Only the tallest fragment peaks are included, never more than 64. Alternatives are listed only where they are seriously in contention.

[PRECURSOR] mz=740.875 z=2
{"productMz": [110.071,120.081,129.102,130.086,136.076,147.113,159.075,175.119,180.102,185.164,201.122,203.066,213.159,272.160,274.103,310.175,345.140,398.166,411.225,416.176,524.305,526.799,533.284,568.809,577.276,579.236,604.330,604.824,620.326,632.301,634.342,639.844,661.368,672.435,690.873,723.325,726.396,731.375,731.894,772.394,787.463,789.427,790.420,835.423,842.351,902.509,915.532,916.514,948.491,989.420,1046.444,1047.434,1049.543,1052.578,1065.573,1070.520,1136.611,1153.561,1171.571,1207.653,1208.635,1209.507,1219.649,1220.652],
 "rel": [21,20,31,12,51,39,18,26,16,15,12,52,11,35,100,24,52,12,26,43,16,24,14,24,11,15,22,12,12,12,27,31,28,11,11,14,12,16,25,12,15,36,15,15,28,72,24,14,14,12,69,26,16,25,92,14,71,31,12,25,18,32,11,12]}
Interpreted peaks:
- y1, 147.113
- y2, 310.175
- y3, 411.225
- y4, 524.305
- y5, 661.368
- y6, 789.427
- y7, 902.509
- y8, 1065.573
- y8++, 533.284
- y9, 1136.611
- y9++, 568.809
- y10, 1207.653
- y10++, 604.330
- y11++, 639.844
- b2, 203.066
- b3, 274.103
- b4, 345.140
- b5, 416.176
- b6, 579.236
- b10, 1070.520
- b11, 1171.571
- y1-H2O, 129.102
- y1-NH3, 130.086
- y6-NH3, 772.394
- b5-H2O, 398.166
- b11-H2O, 1153.561
- b11-H2O++, 577.276
- H immonium, 110.071
- Y immonium, 136.076
Peptide: SN(+0.98)AAAYLQHLTYK
Confidence: very high, 98%
Alternative assignments: nothing close
PTMs: deamidation on N2 | Calculated monoisotopic mass: 1479.7358 Da | Explained intensity: 59% | Observed mass: 1479.735 Da

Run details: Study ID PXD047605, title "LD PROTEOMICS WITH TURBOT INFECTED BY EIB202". This one is from Scophthalmus maximus. The peptides come from proteins digested with trypsin. Fragmentation: HCD; instrument: Q Exactive HF.